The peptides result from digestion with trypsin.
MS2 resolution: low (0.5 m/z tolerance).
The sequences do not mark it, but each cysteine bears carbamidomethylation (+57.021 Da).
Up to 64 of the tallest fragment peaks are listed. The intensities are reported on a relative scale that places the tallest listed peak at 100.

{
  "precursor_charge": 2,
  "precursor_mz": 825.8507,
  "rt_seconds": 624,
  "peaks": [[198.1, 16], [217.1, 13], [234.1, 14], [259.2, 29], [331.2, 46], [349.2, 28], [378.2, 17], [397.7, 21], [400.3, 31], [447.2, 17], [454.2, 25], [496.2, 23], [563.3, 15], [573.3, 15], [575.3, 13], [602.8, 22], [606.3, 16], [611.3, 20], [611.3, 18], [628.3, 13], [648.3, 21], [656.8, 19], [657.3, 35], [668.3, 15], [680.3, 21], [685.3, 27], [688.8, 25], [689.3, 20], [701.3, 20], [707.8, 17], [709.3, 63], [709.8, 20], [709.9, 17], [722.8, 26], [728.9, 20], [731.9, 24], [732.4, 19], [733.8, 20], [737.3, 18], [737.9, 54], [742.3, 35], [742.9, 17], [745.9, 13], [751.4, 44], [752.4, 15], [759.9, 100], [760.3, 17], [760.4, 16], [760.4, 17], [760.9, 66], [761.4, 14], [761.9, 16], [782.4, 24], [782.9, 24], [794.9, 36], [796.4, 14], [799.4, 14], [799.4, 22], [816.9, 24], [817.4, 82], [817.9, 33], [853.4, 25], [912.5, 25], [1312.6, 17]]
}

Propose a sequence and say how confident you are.
STSGNTHLGGQDFDTN 0.99

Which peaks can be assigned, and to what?
y2 +TN at 234.1, y3 +D at 349.2, y4 +F at 496.2, y5 +D at 611.3, y7 +GQ at 796.4, y8 +G at 853.4, y11 2+ +THL at 602.8, y14 2+ +SGN at 731.9, y15 2+ +T at 782.4, b5 at 447.2, b7 +TH at 685.3, b10 +LGG at 912.5, b14 2+ at 709.3, b15 2+ +T at 759.9, y2-NH3 at 217.1, y3-H2O at 331.2, b7-NH3 at 668.3, a7 at 657.3, precursor-H2O 2+ at 816.9

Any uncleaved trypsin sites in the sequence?
Count: 0.

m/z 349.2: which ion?
The identity of the m/z 349.2 peak is y3: the last 3 residues (DTN), charge 1+.

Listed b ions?
b5, b7, b10, b14 and b15.

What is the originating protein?
Ribosome-associated molecular chaperone SSB2 (SSB2, P40150), residues 224 to 239 (shared; other genes: 1).